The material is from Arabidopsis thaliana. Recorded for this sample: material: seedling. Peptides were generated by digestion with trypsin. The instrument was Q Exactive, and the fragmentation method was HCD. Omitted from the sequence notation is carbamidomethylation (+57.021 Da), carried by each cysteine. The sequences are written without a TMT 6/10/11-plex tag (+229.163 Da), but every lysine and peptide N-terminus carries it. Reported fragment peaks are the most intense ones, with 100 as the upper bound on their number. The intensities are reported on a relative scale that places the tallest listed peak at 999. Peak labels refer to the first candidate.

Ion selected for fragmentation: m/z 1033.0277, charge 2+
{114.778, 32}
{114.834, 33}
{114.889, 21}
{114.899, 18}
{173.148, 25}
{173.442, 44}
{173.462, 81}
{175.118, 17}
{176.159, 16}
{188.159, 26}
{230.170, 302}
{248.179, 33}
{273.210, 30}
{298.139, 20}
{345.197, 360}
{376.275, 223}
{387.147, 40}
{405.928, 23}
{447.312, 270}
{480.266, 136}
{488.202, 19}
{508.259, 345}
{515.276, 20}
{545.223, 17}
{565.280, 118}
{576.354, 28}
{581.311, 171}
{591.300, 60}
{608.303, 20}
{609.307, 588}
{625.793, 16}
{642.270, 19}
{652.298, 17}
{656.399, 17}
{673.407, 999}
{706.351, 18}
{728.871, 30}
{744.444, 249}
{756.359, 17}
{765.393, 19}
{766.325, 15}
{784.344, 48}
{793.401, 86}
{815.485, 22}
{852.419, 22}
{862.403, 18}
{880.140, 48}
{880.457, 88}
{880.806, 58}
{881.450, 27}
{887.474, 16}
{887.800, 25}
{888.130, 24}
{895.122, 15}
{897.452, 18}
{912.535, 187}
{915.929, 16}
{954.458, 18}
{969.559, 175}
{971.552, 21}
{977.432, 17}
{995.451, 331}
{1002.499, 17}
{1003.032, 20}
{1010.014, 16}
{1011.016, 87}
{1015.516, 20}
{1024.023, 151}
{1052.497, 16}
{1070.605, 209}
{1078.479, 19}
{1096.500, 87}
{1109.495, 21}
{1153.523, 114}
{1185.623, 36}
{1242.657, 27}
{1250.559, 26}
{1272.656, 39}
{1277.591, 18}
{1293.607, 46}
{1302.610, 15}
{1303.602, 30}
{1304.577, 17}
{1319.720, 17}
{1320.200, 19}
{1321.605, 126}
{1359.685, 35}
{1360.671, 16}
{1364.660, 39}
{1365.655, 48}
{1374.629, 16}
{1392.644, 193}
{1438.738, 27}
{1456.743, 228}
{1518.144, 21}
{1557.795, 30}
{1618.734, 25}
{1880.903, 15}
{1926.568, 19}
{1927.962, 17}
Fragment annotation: y1 +K (376.275); y2 +A (447.312); y3 +E (576.354); y4 +P (673.407); y5 +A (744.444); y6 +A (815.485); y7 +P (912.535); y8 +G (969.559); y9 +T (1070.605); y10 +D (1185.623); y11 +S (1272.656); y12 +S (1359.685); y13 +P (1456.743); y13++ (728.871); y14 +T (1557.795); b1 +D (345.197); b2 +Y (508.259); b3 +T (609.307); b4 +P (706.351); b5 +S (793.401); b7 +SD (995.451); b8 +T (1096.500); b9 +G (1153.523); b10 +P (1250.559); b11 +A (1321.605); b12 +A (1392.644); b14 +PE (1618.734); y13-H2O (1438.738); y15-NH3++ (852.419); b3-H2O (591.300); b6-H2O (862.403); b7-H2O (977.432); b8-H2O (1078.479); b11-H2O (1303.602); b12-H2O (1374.629); a2 (480.266); a3 (581.311); a5 (765.393); a11 (1293.607); a12 (1364.660); parent-H2O++ (1024.023); internal-APE (298.139); internal-PSSDTG (545.223); cleaved tag (230.170); a12 13C (1365.655)
Sequence: DYTPSSDTGPAAPEAK, 0.99
Mass error: -0.4 ppm | Intensity explained: 80% | Bond coverage: 15 of 15 | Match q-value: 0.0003 | Order not fixed by the main ion series: none